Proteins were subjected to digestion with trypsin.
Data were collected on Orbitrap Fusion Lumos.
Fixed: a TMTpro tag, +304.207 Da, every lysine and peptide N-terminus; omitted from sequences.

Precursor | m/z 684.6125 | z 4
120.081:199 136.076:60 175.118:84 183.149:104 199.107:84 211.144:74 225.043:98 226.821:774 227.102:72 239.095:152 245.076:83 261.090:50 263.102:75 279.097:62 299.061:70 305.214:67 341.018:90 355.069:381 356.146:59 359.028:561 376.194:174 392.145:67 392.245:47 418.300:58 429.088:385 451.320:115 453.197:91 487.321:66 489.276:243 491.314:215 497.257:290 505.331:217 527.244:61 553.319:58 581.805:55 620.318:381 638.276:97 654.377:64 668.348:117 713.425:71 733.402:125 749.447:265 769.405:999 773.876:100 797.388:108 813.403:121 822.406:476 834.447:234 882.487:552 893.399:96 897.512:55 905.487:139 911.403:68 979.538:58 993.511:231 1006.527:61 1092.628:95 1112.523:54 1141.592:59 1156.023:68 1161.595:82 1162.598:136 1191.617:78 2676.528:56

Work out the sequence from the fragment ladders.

Charge 4+ and m/z 684.6125 put the neutral mass of the precursor at 2734.421 Da.

y series, read from the C-terminus, beginning at water plus a proton (19.018):
y1 175.118: +156.100 = R
y3 376.194: +201.076 = a gap consistent with N + S
y4 489.276: +113.082 = L/I
y5 620.318: +131.042 = M
y6 733.402: +113.084 = L/I
y7 834.447: +101.045 = T
y8 905.487: +71.040 = A
y9 1006.527: +101.040 = T
y11 1191.617: +185.090 = a gap consistent with A + N, or G + Q
Beyond the last y ion, up to the whole peptide (MH+): 1543.81 = an unassigned stretch

b series | from N-terminus | start H+ (1.007):
b1 392.245: +391.238 = S with the terminal +304.21
b2 491.314: +99.069 = V
b3 654.377: +163.063 = Y
b4 769.405: +115.028 = D
b5 882.487: +113.082 = L/I
b6 979.538: +97.051 = P
b7 1092.628: +113.090 = L/I

The complement of y 1191.617 lies 452.19 from b 1092.628: an unassigned stretch

From these steps alone: SVYDLPL[gap 452.19][gap 185.090]TATLML[gap 201.076]R. L = Leu or Ile.

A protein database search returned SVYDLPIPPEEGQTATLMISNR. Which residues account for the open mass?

- PPEE: calculated 452.191, observed 452.19
- GQ: calculated 185.080, observed 185.090
- SN: calculated 201.075, observed 201.076
The peptide's calculated mass is 2734.417 Da.

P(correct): 0.99
Annotation:
175.118 → y1 +R
376.194 → y3 +SN
489.276 → y4 +I
620.318 → y5 +M
733.402 → y6 +L
834.447 → y7 +T
905.487 → y8 +A
1006.527 → y9 +T
1191.617 → y11 +GQ
773.876 → y14(2+) +PEE
822.406 → y15(2+) +P
392.245 → b1 +S
491.314 → b2 +V
654.377 → b3 +Y
769.405 → b4 +D
882.487 → b5 +L
979.538 → b6 +P
1092.628 → b7 +I
813.403 → y15-H2O(2+)
183.149 → int. LP-CO
199.107 → int. PE-CO
211.144 → int. LP
227.102 → int. PE
279.097 → int. YD
356.146 → int. PEE
453.197 → int. PPEE
638.276 → int. PPEEGQ
136.076 → immonium Y
305.214 → intact tag